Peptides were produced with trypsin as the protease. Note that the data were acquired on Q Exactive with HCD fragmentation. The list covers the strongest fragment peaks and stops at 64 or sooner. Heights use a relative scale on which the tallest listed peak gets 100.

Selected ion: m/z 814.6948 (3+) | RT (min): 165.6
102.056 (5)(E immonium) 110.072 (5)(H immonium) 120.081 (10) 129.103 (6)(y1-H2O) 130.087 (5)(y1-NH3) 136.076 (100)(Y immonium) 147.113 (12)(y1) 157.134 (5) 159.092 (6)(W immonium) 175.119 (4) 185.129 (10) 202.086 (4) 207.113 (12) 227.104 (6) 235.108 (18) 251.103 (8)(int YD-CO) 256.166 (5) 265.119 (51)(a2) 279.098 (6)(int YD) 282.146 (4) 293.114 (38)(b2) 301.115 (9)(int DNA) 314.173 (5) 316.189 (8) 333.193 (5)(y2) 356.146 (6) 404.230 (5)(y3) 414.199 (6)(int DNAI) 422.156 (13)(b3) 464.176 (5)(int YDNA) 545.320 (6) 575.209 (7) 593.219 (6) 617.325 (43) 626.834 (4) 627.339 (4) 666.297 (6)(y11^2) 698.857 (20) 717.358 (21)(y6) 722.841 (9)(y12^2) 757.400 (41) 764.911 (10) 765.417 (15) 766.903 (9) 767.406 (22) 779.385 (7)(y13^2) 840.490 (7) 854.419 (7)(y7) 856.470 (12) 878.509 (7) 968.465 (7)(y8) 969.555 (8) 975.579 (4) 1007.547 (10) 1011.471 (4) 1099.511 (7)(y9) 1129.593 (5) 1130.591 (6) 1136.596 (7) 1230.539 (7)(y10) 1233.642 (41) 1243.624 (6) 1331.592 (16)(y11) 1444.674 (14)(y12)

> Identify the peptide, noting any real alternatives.
YEEYDNAIITMMNHPTDAWK
Probability: 99%
Looks chimeric with: ALAENC(cam)LVPDLWAR/2 at m/z 814.42, with y1 175.119, b2 185.129, b3 256.166, y4 545.320, y6 757.400, y7 856.470, y8 969.555, y10 1243.624